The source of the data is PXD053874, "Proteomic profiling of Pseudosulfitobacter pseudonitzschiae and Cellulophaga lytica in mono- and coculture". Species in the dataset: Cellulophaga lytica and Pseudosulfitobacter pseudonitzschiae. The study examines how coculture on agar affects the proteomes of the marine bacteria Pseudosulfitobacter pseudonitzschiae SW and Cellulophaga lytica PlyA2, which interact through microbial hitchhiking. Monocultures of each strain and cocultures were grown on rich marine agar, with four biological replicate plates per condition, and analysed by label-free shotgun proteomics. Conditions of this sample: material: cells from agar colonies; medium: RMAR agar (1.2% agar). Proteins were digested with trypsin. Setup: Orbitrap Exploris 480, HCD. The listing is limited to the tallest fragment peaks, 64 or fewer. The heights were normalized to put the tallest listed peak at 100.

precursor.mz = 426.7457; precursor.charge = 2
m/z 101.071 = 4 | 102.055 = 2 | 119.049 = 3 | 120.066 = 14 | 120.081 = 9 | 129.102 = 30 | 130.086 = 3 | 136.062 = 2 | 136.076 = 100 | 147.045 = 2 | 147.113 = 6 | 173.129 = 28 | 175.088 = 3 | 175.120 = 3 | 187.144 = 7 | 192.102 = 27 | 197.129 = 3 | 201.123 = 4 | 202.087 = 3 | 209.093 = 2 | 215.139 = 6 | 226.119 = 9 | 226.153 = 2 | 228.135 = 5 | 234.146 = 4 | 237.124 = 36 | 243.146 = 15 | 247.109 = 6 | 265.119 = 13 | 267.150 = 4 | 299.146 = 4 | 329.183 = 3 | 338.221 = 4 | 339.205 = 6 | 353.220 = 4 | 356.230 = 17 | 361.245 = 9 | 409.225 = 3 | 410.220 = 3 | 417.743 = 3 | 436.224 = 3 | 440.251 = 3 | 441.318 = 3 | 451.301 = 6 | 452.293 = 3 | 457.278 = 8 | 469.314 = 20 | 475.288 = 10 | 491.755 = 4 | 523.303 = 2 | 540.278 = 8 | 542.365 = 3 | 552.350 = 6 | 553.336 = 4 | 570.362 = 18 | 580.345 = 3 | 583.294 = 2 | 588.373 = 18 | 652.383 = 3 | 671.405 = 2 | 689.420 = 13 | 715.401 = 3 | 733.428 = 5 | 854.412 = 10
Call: YTLNKLT
Confidence: 0.99
Other candidates: none
Mods: none
Error: +1.8 ppm
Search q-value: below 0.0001
Source protein: Uridine phosphorylase (Celly_2926, F0RC79)
Observed mass: 851.477 Da
Order taken from the database: K5-L6
Peak identities: 102.055 y1-H2O | 120.066 y1 | 136.076 imm. Y | 215.139 y2-H2O | 228.135 int. LN | 237.124 a2 | 243.146 int. NK | 247.109 b2-H2O | 265.119 b2 | 329.183 int. TLN | 356.230 int. LNK | 361.245 y3 | 417.743 parent-H2O²⁺ | 457.278 y4-H2O | 469.314 int. LNKL | 475.288 y4 | 570.362 y5-H2O | 588.373 y5 | 671.405 y6-H2O | 689.420 y6 | 733.428 b6